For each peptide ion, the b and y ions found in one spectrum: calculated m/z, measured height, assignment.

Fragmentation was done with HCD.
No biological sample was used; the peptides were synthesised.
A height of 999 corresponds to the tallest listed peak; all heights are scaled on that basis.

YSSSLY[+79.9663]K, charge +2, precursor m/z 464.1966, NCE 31
147.113;310 y1
251.103;250 b2
390.142;769 y2
503.227;340 y3
590.259;420 y4
677.291;999 y5
764.323;949 y6

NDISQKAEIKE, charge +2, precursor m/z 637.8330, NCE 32
148.060;50 y1
230.077;999 b2
276.155;639 y2
343.161;360 b3
389.239;190 y3
430.193;80 b4
466.756;70 y8(2+)
518.282;60 y4
523.298;200 y9(2+)
558.252;40 b5
580.812;150 y10(2+)
589.319;130 y5
686.347;70 b6
717.414;170 y6
757.384;120 b7
845.473;90 y7
886.427;440 b8
932.505;709 y8
999.511;240 b9
1045.589;140 y9

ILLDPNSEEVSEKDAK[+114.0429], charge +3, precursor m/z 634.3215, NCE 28
227.175;470 b2
261.156;140 y1
332.193;80 y2
340.259;40 b3
396.198;20 y6(2+)
445.733;10 y7(2+)
447.220;40 y3
455.286;90 b4
575.315;80 y4
666.382;10 b6
675.313;20 y11(2+)
704.357;70 y5
723.839;999 y12(2+)
753.414;10 b7
781.352;270 y13(2+)
791.389;350 y6
837.894;350 y14(2+)
882.457;40 b8
890.458;150 y7
894.437;130 y15(2+)
1011.499;70 b9
1019.500;120 y8
1148.543;50 y9
1235.575;70 y10
1349.618;30 y11
1446.671;20 y12

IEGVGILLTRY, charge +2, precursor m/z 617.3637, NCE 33
182.081;50 y1
243.134;390 b2
300.155;400 b3
338.182;30 y2
399.224;40 b4
439.230;120 y3
456.245;50 b5
552.314;250 y4
569.329;30 b6
665.398;480 y5
778.482;140 y6
835.504;999 y7
934.572;110 y8
991.594;879 y9
1120.636;180 y10

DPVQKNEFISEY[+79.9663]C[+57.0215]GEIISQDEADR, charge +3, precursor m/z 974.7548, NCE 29
175.119;90 y1
312.155;80 b3
361.183;80 y3
440.214;70 b4
490.226;100 y4
568.309;30 b5
605.253;150 y5
733.311;150 y6
765.829;50 b12(2+)
811.394;80 b7
820.343;999 y7
933.427;779 y8
938.877;40 b15(2+)
958.463;130 b8
1046.511;320 y9
1071.547;250 b9
1158.579;40 b10
1232.575;230 y11
1287.622;50 b11
1392.606;90 y12

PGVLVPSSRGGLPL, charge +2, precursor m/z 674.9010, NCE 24
155.081;40 b2
229.155;180 y2
254.150;210 b3
367.234;360 b4
442.253;10 y9(2+)
466.302;679 b5
560.827;40 b12(2+)
609.354;20 b13(2+)
786.447;10 y8
883.500;999 y9
982.568;130 y10
1095.652;70 y11
1120.647;110 b12